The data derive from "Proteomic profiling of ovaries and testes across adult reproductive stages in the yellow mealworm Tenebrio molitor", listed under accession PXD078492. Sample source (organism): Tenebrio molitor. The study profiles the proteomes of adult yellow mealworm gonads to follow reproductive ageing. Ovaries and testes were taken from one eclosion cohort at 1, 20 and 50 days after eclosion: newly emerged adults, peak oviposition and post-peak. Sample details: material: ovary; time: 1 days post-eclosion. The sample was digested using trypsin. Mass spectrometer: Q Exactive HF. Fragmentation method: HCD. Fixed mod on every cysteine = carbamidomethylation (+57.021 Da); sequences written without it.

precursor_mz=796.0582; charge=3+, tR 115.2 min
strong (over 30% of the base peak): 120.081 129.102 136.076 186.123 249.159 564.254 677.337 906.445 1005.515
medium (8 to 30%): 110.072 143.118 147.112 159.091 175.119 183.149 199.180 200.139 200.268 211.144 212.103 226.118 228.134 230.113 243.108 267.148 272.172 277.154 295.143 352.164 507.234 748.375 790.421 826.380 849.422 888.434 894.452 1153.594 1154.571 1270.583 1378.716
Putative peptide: YIECFIAEQNLVGTAIGATCR
P(correct): 99%
Other candidates: none
Modified residues: only the fixed ones | Molecular formula: C103H164N28O33S2 | Monoisotopic mass: 2385.1457 Da | Matched intensity: 63% | Backbone bonds with an ion: 10 of 20 | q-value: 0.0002 | Protein match: Trehalase (GEV33_004509, A0A8J6HRE5) | Position in protein: 365-385
Peaks accounted for: 175.119 [y1] | 507.234 [y4] | 564.254 [y5] | 677.337 [y6] | 748.375 [y7] | 849.422 [y8] | 906.445 [y9] | 1005.515 [y10] | 277.154 [b2] | 826.380 [b6] | 888.434 [y9-H2O] | 249.159 [a2] | 200.139 [int. NL-CO] | 212.103 [int. GTA-H2O] | 228.134 [int. NL] | 230.113 [int. GTA] | 243.108 [int. QN] | 120.081 [imm F] | 136.076 [imm Y]